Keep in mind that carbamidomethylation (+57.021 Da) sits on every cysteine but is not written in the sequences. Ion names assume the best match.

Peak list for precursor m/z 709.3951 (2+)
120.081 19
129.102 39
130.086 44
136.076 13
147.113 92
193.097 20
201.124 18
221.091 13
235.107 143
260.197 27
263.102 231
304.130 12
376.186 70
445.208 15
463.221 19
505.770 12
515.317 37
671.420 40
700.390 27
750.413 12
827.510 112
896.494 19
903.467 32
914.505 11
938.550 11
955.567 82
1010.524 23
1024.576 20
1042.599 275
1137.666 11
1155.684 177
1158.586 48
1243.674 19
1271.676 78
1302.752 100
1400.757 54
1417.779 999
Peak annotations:
y(1) 147.113
y(2) 260.197
y(5) 515.317
y(6) 671.420
y(8) 827.510
y(9) 955.567
y(10) 1042.599
y(11) 1155.684
y(12) 1302.752
b(2) 263.102
b(3) 376.186
b(4) 463.221
b(8) 903.467
b(11) 1158.586
b(12) 1271.676
y(1)-H2O 129.102
y(1)-NH3 130.086
y(9)-NH3 938.550
y(11)-H2O 1137.666
b(4)-H2O 445.208
a(2) 235.107
a(12) 1243.674
precursor-H2O²⁺ 700.390
precursor 1417.779
int. LS 201.124
imm F 120.081
Possible peptides:
  DFLSQGVRPSALK (0.99)
Modifications: none
Theoretical neutral mass: 1416.7725 Da
Mass error: +2.2 ppm
Matched intensity: 93%
Cleavages seen: 9 of 12
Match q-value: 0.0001
Observed mass: 1416.776 Da
Stretches of unproven order: G6-V7, P9-A11

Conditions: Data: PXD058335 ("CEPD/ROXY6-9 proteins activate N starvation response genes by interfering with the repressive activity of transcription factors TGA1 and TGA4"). Derived from Arabidopsis thaliana. Sample conditions: strain: Col-0; material: root; treatment: biotin 150 µM, 1 h; extract: streptavidin pull-down of biotinylated proteins. enzyme=trypsin. The mass spectrometer used for acquisition was Q Exactive HF. Fragment m/z values are singly charged equivalents where a charge could be assigned, and as recorded otherwise.